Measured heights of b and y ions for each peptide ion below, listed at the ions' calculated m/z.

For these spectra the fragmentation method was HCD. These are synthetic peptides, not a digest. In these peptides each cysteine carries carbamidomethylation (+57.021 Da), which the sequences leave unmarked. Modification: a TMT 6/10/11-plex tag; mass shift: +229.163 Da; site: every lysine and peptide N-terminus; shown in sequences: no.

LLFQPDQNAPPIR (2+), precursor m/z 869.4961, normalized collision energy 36
MZ = 175.119, int = 0.19, annotation = y1
MZ = 343.254, int = 1.00, annotation = b1
MZ = 456.338, int = 0.80, annotation = b2
MZ = 482.309, int = 0.58, annotation = y4
MZ = 553.346, int = 0.15, annotation = y5
MZ = 603.407, int = 0.55, annotation = b3
MZ = 731.465, int = 0.73, annotation = b4
MZ = 795.447, int = 0.68, annotation = y7
MZ = 943.545, int = 0.28, annotation = b6
MZ = 1007.527, int = 0.72, annotation = y9
MZ = 1135.585, int = 0.16, annotation = y10
MZ = 1256.684, int = 0.20, annotation = b9
MZ = 1282.654, int = 0.28, annotation = y11
MZ = 1395.738, int = 0.20, annotation = y12

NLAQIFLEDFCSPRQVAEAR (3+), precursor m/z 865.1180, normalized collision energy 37
MZ = 175.119, int = 0.37, annotation = y1
MZ = 246.156, int = 1.00, annotation = y2
MZ = 344.213, int = 0.39, annotation = b1
MZ = 375.199, int = 0.03, annotation = y3
MZ = 446.236, int = 0.06, annotation = y4
MZ = 457.297, int = 0.26, annotation = b2
MZ = 463.762, int = 0.07, annotation = y8(2+)
MZ = 507.278, int = 0.03, annotation = y9(2+)
MZ = 528.334, int = 0.26, annotation = b3
MZ = 545.304, int = 0.03, annotation = y5
MZ = 587.293, int = 0.02, annotation = y10(2+)
MZ = 656.393, int = 0.46, annotation = b4
MZ = 660.828, int = 0.62, annotation = y11(2+)
MZ = 673.363, int = 0.05, annotation = y6
MZ = 718.341, int = 0.11, annotation = y12(2+)
MZ = 769.477, int = 0.29, annotation = b5
MZ = 782.862, int = 0.02, annotation = y13(2+)
MZ = 839.404, int = 0.03, annotation = y14(2+)
MZ = 912.939, int = 0.06, annotation = y15(2+)
MZ = 916.545, int = 0.15, annotation = b6
MZ = 926.517, int = 0.01, annotation = y8
MZ = 960.996, int = 0.01, annotation = b14(2+)
MZ = 969.481, int = 0.05, annotation = y16(2+)
MZ = 1025.025, int = 0.03, annotation = b15(2+)
MZ = 1029.629, int = 0.05, annotation = b7
MZ = 1033.510, int = 0.04, annotation = y17(2+)
MZ = 1069.028, int = 0.07, annotation = y18(2+)
MZ = 1074.559, int = 0.02, annotation = b16(2+)
MZ = 1110.078, int = 0.02, annotation = b17(2+)
MZ = 1125.570, int = 0.03, annotation = y19(2+)
MZ = 1158.672, int = 0.02, annotation = b8
MZ = 1174.599, int = 0.10, annotation = b18(2+)
MZ = 1210.118, int = 0.03, annotation = b19(2+)
MZ = 1273.699, int = 0.07, annotation = b9
MZ = 1320.648, int = 0.02, annotation = y11

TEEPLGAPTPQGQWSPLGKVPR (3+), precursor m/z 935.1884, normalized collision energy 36
MZ = 175.119, int = 0.05, annotation = y1
MZ = 272.172, int = 0.19, annotation = y2
MZ = 331.218, int = 0.14, annotation = b1
MZ = 371.240, int = 0.07, annotation = y3
MZ = 393.263, int = 0.02, annotation = y5(2+)
MZ = 460.260, int = 0.29, annotation = b2
MZ = 498.332, int = 0.17, annotation = y7(2+)
MZ = 541.848, int = 0.12, annotation = y8(2+)
MZ = 589.303, int = 0.74, annotation = b3
MZ = 634.887, int = 0.10, annotation = y9(2+)
MZ = 686.356, int = 0.10, annotation = b4
MZ = 698.917, int = 0.05, annotation = y10(2+)
MZ = 727.427, int = 0.12, annotation = y11(2+)
MZ = 785.519, int = 0.10, annotation = y5
MZ = 791.457, int = 0.02, annotation = y12(2+)
MZ = 799.440, int = 0.26, annotation = b5
MZ = 839.983, int = 0.69, annotation = y13(2+)
MZ = 856.461, int = 0.50, annotation = b6
MZ = 890.507, int = 0.02, annotation = y14(2+)
MZ = 927.498, int = 1.00, annotation = b7
MZ = 939.033, int = 0.31, annotation = y15(2+)
MZ = 974.552, int = 0.07, annotation = y16(2+)
MZ = 995.656, int = 0.50, annotation = y7
MZ = 1003.063, int = 0.10, annotation = y17(2+)
MZ = 1024.551, int = 0.05, annotation = b8
MZ = 1082.688, int = 0.38, annotation = y8
MZ = 1108.131, int = 0.21, annotation = y19(2+)
MZ = 1125.599, int = 0.43, annotation = b9
MZ = 1172.652, int = 0.02, annotation = y20(2+)
MZ = 1268.768, int = 0.24, annotation = y9
MZ = 1315.223, int = 0.02, annotation = b21(2+)
MZ = 1350.710, int = 0.02, annotation = b11
MZ = 1396.826, int = 0.05, annotation = y10
MZ = 1407.732, int = 0.02, annotation = b12
MZ = 1453.848, int = 0.17, annotation = y11
MZ = 1581.906, int = 0.05, annotation = y12
MZ = 1678.959, int = 0.17, annotation = y13
MZ = 1877.059, int = 0.05, annotation = y15